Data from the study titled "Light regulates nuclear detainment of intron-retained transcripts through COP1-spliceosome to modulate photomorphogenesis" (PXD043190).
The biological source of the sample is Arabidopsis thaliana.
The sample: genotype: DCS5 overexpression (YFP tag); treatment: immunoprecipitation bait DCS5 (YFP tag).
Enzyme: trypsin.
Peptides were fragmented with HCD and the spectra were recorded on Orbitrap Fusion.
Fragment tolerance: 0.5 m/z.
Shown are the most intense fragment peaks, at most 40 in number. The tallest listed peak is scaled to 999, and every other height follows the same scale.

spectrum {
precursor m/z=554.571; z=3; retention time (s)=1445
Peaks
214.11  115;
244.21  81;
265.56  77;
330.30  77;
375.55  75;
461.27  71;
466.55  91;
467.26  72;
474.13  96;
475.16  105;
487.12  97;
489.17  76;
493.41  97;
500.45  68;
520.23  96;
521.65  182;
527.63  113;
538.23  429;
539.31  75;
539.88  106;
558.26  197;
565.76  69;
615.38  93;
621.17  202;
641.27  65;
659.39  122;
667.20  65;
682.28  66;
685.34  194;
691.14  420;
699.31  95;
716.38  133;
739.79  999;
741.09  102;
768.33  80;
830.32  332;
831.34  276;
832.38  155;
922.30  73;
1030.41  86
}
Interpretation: SRQDATGNFM(+15.99)SEM(+15.99)R, 99%
Modifications: oxidation on M10 and oxidation on M13
Formula: C64H104N22O26S2
Calculated mass: 1660.6934 Da
Intensity explained: 41%
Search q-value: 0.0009
Observed mass: 1660.691 Da
Explained peaks:
- 244.21: b2 or b4 2+
- 330.30: b6 2+
- 474.13: y7 2+
- 487.12: b4
- 489.17: b9 2+
- 493.41: y8-H2O 2+
- 520.23: y4-H2O
- 538.23: y4
- 539.31: y4 iso1
- 558.26: b5
- 641.27: b6-H2O
- 659.39: b6
- 667.20: y5-H2O
- 685.34: y5
- 699.31: b7-NH3
- 716.38: b7
- 830.32: b8
- 832.38: y6